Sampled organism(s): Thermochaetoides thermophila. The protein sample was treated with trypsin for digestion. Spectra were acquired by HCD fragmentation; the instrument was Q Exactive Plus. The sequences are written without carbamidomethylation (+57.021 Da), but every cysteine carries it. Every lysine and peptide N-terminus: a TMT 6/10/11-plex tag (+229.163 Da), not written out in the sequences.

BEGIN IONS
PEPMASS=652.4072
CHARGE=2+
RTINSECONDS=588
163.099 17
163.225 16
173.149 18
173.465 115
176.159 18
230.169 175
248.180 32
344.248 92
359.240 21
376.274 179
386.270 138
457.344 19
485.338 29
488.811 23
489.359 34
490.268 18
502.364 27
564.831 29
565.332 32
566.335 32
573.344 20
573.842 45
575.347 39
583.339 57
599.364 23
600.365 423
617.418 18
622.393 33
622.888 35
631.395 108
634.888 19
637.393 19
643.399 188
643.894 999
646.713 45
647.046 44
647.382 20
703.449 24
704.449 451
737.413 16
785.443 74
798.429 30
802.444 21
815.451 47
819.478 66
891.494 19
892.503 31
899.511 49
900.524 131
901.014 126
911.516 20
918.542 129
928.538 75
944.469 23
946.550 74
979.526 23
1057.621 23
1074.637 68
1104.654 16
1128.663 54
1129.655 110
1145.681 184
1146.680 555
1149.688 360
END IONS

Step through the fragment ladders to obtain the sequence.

Charge 2+ and m/z 652.4072 put the neutral mass of the precursor at 1302.800 Da.

The y series is read from the C-terminus and starts from water plus a proton (19.018):
y1 376.274: +357.256 = K(+229.16)
y2 489.359: +113.085 = L/I
y3 617.418: +128.059 = Q
y4 704.449: +87.031 = S
y5 819.478: +115.029 = D
y6 918.542: +99.064 = V
Last y ion to whole peptide (MH+): 385.27 = R with the terminal +229.16

b ladder as read from the N-terminus, with a proton (1.007) as the base:
b1 386.270: +385.263 = R with the terminal +229.16
b2 485.338: +99.068 = V
b3 600.365: +115.027 = D
b5 815.451: +215.086 = a gap (could be N + T, or Q + S, in either order)
b6 928.538: +113.087 = L/I
From: last b ion; to: whole peptide (MH+ - H2O); difference: 357.26 = K(+229.16)

Match = RVDSQIK, mass (calc.) = 1302.803 Da. The mass differences alone cannot distinguish L from I.

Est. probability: 99%
Assignments: 376.274 y1; 489.359 y2; 617.418 y3; 704.449 y4; 819.478 y5; 918.542 y6; 386.270 b1; 485.338 b2; 600.365 b3; 815.451 b5; 928.538 b6; 802.444 y5-NH3; 900.524 y6-H2O; 583.339 b3-NH3; 798.429 b5-NH3; 911.516 b6-NH3; 457.344 a2; 643.399 precursor-H2O²⁺; 643.894 precursor-NH3²⁺; 230.169 cleaved tag